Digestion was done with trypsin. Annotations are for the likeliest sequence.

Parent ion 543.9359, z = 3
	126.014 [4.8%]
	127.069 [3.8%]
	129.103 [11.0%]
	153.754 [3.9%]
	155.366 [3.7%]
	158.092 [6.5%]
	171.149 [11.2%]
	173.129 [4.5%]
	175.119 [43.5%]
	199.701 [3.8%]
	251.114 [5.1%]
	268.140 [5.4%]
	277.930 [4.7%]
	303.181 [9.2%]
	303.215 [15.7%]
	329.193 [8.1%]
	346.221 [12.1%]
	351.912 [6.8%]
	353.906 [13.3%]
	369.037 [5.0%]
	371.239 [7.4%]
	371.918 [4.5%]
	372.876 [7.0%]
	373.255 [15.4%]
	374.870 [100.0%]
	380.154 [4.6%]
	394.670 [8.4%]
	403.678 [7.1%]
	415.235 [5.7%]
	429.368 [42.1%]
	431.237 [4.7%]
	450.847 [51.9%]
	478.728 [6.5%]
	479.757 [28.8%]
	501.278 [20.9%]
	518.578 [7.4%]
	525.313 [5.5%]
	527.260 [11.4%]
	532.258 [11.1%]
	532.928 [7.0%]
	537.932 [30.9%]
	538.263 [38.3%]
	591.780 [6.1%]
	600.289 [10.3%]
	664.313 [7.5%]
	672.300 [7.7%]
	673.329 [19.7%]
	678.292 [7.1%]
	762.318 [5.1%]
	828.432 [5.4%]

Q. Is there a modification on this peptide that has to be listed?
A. None to report.

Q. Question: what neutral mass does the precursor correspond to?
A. 1628.786 Da, calculated as (m/z − 1.00728) × 3.

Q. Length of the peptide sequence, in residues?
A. 12 residues in total.

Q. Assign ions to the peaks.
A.
158.092,y1-NH3
175.119,y1
268.140,b2-NH3
303.181,y2
415.235,y6++
431.237,y3
479.757,y7++
527.260,b8-NH3++
537.932,precursor-H2O+++
538.263,precursor-NH3+++
591.780,b9-NH3++
600.289,b9++
664.313,b10++
672.300,b5
673.329,y10++

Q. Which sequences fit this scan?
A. QREEEERLEQQR (0.99)

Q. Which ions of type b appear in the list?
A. b5, b9 and b10.